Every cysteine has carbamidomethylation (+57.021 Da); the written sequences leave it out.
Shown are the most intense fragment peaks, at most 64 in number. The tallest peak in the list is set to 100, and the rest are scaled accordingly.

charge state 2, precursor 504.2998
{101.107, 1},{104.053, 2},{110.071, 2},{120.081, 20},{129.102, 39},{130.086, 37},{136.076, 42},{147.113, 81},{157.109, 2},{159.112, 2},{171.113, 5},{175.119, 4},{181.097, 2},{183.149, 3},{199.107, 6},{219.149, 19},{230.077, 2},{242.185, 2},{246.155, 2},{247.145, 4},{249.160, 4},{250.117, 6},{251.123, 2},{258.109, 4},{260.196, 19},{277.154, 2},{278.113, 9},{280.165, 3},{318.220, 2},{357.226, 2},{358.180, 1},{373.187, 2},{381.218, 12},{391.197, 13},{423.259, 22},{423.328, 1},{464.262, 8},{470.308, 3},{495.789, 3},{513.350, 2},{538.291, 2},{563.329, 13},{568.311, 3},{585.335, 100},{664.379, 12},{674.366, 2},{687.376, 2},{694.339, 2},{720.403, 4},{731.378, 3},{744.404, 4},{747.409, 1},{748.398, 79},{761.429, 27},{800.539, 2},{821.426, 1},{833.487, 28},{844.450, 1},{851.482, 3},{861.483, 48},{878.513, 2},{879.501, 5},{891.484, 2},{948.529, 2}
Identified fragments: 147.11 (y1), 260.20 (y2), 423.26 (y3), 538.29 (y4), 851.48 (y7), 357.23 (b3), 470.31 (b4), 585.34 (b5), 748.40 (b6), 861.48 (b7), 129.10 (y1-H2O), 130.09 (y1-NH3), 242.19 (y2-H2O), 568.31 (b5-NH3), 731.38 (b6-NH3), 844.45 (b7-NH3), 720.40 (a6), 833.49 (a7), 495.79 (precursor-NH3 2+), 249.16 (int YL-CO), 277.15 (int YL), 101.11 (Imm-K), 136.08 (Imm-Y)
Match: RSLLDYLK (prob. 0.99)
Molecular formula: C46H78N12O13; Calculated monoisotopic mass: 1006.5811 Da; Mass error: +3.9 ppm; Cleavages seen: 6 of 7; Residues the ladder does not order: S2-L3

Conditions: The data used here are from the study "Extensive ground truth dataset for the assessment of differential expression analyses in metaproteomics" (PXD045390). Cleavage enzyme: trypsin. Spectra were recorded on Orbitrap Exploris 480 using HCD fragmentation.